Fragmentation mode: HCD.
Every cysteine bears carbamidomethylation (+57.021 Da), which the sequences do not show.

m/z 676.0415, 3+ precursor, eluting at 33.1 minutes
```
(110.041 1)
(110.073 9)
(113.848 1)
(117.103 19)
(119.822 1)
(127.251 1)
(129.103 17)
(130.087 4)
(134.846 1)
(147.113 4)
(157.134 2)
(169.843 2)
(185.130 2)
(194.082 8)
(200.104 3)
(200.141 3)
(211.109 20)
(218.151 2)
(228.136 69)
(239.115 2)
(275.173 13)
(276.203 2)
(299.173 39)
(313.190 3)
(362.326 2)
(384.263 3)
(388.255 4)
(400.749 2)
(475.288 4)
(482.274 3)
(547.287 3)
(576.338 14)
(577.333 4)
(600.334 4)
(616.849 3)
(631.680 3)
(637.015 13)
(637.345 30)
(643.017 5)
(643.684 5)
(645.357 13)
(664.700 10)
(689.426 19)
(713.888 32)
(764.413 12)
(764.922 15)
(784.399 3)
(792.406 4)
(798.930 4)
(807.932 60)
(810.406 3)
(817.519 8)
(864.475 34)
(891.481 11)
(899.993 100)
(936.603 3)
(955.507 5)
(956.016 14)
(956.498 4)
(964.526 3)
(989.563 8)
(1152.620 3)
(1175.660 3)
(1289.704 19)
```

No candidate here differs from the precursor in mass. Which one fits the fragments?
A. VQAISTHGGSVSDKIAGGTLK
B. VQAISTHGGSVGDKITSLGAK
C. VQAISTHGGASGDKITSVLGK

Choose B, VQAISTHGGSVGDKITSLGAK.

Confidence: near certain
Peak labels:
m/z 147.11: y1
m/z 218.15: y2
m/z 275.17: y3
m/z 388.26: y4
m/z 475.29: y5
m/z 576.34: y6
m/z 689.43: y7
m/z 817.52: y8
m/z 989.56: y10
m/z 1175.66: y12
m/z 616.85: y13^2
m/z 1289.70: y14
m/z 645.36: y14^2
m/z 713.89: y15^2
m/z 764.41: y16^2
m/z 807.93: y17^2
m/z 864.48: y18^2
m/z 899.99: y19^2
m/z 643.02: y20^3
m/z 228.14: b2
m/z 299.17: b3
m/z 600.33: b6
m/z 129.10: y1-18
m/z 130.09: y1-17
m/z 400.75: y8-17^2
m/z 798.93: y17-18^2
m/z 891.48: y19-17^2
m/z 955.51: y20-17^2
m/z 211.11: b2-17
m/z 200.14: a2
m/z 157.13: int(AI-28)
m/z 185.13: int(AI)
m/z 200.10: int(QA)
m/z 239.12: int(TH)
m/z 313.19: int(QAI)
m/z 110.07: Imm-H
m/z 764.92: y16^2 M+1